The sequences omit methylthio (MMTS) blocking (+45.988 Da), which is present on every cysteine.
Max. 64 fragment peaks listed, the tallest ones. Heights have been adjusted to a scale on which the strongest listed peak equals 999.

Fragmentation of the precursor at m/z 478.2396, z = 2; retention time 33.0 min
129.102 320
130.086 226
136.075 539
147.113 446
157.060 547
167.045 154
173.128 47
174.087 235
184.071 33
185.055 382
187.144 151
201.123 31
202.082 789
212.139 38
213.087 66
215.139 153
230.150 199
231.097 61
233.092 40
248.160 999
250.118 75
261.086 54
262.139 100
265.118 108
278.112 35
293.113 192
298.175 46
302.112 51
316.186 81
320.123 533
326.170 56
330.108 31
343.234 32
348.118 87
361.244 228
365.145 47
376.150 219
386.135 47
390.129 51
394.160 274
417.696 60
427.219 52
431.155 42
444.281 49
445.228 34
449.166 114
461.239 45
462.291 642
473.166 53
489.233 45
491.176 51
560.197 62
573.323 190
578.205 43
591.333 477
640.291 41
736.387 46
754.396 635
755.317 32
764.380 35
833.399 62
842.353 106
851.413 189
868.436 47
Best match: SNYETITK (confidence 99%)
Mods: none
Molecular formula: C41H66N10O16
Precursor error: -1.2 ppm
Share of listed intensity explained: 76%
Species: Marchantia polymorpha
Peak identities:
- y2, 248.160
- b2, 202.082
- y4, 462.291
- y6, 754.396
- imm Y, 136.075
- y5, 591.333
- y1, 147.113
- b2-NH3, 185.055
- y1-H2O, 129.102
- internal YET, 394.160
- a2, 174.087
- y3, 361.244
- y1-NH3, 130.086
- internal YET-H2O, 376.150
- y2-H2O, 230.150
- internal YE, 293.113
- y5-H2O, 573.323
- y7-NH3, 851.413
- internal TI, 215.139
- internal TI-CO, 187.144
- internal YE-CO, 265.118
- b3-NH3, 348.118
- internal TIT, 316.186
- internal NY-CO, 250.118
- internal ET-H2O, 213.087
- internal ET, 231.097
- y4-H2O, 444.281
- y7, 868.436
- b3, 365.145
- y6-H2O, 736.387
- internal TIT-H2O, 298.175
- b5-NH3, 578.205
- internal NY, 278.112
- internal ETIT, 445.228
- b2-H2O, 184.071
- y3-H2O, 343.234

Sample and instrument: The sample derives from Marchantia polymorpha. Enzymatic digestion was performed using trypsin. Instrument used: Orbitrap Exploris 480. Fragmentation used: HCD.